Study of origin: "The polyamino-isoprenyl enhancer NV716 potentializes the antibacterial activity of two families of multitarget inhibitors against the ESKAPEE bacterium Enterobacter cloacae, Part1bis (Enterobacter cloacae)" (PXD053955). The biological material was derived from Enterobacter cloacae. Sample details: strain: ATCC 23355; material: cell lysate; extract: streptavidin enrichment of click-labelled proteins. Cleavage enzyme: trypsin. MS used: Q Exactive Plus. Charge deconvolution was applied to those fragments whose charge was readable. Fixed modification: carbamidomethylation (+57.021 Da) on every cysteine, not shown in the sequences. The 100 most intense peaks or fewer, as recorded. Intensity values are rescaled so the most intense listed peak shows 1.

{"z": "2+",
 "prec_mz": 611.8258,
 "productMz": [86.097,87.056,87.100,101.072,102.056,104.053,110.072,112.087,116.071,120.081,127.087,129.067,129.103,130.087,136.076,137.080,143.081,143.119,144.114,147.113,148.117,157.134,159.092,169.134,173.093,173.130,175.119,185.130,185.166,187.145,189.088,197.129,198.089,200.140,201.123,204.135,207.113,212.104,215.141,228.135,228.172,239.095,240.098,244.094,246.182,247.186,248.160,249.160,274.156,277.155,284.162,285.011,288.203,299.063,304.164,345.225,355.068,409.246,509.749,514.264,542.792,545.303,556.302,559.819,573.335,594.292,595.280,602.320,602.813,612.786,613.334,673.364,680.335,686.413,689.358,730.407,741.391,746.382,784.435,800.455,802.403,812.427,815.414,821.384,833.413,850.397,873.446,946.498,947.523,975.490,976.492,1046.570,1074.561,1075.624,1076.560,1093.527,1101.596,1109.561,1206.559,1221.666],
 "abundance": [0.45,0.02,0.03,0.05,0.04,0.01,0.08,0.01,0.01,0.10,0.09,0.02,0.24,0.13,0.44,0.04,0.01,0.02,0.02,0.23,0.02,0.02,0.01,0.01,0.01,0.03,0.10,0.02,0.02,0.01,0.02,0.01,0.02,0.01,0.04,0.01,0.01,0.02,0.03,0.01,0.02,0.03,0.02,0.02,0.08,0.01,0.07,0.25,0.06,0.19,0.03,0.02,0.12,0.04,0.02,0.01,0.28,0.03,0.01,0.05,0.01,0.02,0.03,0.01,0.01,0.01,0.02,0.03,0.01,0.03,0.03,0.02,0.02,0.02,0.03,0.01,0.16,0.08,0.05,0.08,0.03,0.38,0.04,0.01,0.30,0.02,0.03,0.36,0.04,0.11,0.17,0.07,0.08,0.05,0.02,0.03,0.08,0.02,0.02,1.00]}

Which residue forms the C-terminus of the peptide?
Arginine [R].

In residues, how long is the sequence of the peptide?
11 amino acid residues.

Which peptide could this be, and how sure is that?
- IYISGSQADIR 99%

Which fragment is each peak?
immonium L/I (86.097) | immonium Y (136.076) | y9 (946.498) | y8 (833.413) | a2 (249.160) | b2 (277.155) | y2 (288.203) | y1 (175.119) | y7 (746.382) | immonium Q (101.072) | immonium Y M+1 (137.080) | y6 (689.358) | b8-H2O (802.403) | immonium L/I M+1 (87.100) | y10 (1109.561) | immonium R-NH3 (112.087)

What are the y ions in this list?
y1, y2, y6, y7, y8, y9 and y10.

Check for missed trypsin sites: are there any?
Missed cleavages: none.